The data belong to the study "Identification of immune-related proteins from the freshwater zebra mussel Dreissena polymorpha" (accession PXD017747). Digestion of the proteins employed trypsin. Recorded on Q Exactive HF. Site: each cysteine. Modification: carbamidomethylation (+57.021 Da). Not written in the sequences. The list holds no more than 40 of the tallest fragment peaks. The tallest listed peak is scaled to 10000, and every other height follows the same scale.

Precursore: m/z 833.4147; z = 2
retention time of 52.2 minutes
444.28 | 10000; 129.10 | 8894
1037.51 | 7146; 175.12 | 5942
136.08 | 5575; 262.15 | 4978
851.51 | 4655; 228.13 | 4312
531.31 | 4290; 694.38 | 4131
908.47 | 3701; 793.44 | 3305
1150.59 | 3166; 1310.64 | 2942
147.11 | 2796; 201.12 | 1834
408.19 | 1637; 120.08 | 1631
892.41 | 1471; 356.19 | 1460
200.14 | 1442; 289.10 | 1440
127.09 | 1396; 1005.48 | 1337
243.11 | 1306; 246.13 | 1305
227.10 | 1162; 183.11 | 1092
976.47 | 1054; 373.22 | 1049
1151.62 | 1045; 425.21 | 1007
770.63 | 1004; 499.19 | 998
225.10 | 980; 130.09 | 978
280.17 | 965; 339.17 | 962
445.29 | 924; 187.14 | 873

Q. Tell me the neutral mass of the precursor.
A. Result 1664.815 Da; calc: (m/z − 1.00728) × 2.

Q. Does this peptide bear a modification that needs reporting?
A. No, none.

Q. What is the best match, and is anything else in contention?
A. INQCIEDVYSPTVK (prob. 99%)

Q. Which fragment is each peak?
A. 129.10 -> y1-H2O, 130.09 -> y1-NH3, 136.08 -> imm(Y), 147.11 -> y1, 183.11 -> int TV-H2O, 200.14 -> a2, 201.12 -> int TV, 228.13 -> b2, 243.11 -> int NQ, 289.10 -> int QC, 339.17 -> b3-NH3, 356.19 -> b3, 444.28 -> y4, 499.19 -> b4-NH3, 531.31 -> y5, 694.38 -> y6, 793.44 -> y7, 908.47 -> y8, 1037.51 -> y9, 1150.59 -> y10, 1310.64 -> y11

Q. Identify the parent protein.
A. Serpin domain-containing protein (DPMN_055936, A0A9D4HUJ6), residues 250 to 263.

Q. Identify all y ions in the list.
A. y1, y4, y5, y6, y7, y8, y9, y10 and y11.

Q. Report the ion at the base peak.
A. The m/z 444.28 peak is y4, meaning the last 4 residues (PTVK), charge 1+.